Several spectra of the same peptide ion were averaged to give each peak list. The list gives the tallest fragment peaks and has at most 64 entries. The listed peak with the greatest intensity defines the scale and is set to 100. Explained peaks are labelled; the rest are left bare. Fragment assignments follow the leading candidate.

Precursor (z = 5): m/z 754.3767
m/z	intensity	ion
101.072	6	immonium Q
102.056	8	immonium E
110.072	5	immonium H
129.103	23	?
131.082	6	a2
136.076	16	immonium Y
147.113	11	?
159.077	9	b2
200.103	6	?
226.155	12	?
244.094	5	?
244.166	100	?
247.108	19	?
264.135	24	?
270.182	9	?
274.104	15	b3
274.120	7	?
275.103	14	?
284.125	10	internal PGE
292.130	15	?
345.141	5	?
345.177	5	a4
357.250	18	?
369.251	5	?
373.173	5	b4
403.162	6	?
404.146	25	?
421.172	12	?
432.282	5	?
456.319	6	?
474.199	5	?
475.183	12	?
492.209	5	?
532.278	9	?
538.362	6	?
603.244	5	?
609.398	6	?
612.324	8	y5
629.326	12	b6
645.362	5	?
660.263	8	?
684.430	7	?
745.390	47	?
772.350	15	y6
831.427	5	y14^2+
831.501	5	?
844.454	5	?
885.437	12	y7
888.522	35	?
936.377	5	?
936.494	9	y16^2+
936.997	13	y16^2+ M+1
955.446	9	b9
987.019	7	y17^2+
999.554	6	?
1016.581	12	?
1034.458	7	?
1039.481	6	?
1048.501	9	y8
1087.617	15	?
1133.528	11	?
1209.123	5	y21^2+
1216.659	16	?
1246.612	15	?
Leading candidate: TGDVKQPNDPGEITN(+0.98)EVTPIKVGDTLYLC(+57.02)TAHQR
Confidence in the match: fairly confident
Also possible: nothing close
Molecular formula: C161H259N45O57S
Theoretical neutral mass: 3766.8472 Da
Bond coverage: 13 of 33
Source protein: Quinoprotein glucose dehydrogenase (gcd, P15877)
Position in protein: 202-235
Stretches of unproven order: T1-G2, K5-Q6, P7-D9, P10-I13, T14-V17, P19-I20, K21-L26, T30-R34

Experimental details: Species sampled: Escherichia coli. Fragmentation by HCD.